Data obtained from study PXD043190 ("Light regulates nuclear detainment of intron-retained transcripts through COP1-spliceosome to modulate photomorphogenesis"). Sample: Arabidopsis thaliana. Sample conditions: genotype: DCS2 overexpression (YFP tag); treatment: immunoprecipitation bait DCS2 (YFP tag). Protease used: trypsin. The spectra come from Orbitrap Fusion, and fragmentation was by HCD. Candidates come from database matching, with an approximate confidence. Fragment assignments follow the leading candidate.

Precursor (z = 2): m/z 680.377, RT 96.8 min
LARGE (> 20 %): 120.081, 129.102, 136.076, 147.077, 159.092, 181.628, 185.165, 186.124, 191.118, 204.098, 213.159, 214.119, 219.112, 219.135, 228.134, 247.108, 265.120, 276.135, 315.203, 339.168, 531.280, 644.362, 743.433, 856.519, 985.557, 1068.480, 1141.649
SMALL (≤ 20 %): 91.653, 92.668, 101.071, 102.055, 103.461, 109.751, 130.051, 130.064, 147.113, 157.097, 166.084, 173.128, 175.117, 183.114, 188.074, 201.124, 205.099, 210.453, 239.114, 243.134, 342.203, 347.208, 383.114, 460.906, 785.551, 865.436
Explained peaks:
147.113 y1 +K
315.203 y3 +PA
531.280 y5 +TD
644.362 y6 +L
743.433 y7 +V
856.519 y8 +L
985.557 y9 +E
1141.649 y11 +GV
219.112 b2 +AF
276.135 b3 +G
129.102 y1-H2O
201.124 y2-NH3
191.118 a2
157.097 int GV
185.165 int LV-CO
205.099 int FG
213.159 int LV
243.134 int EL
342.203 int VEL
102.055 immonium E
120.081 immonium F
Possible peptides:
1. AFGVELVLTDPAK (99%)
PTMs: none
Elemental formula: C63H102N14O19
Calculated mass: 1358.7446 Da
Backbone bonds with an ion: 9 of 12
Precursor neutral mass: 1358.739 Da
Termini: one end was not made by the enzyme
Order not fixed by the main ion series: A1-F2, T9-D10, P11-A12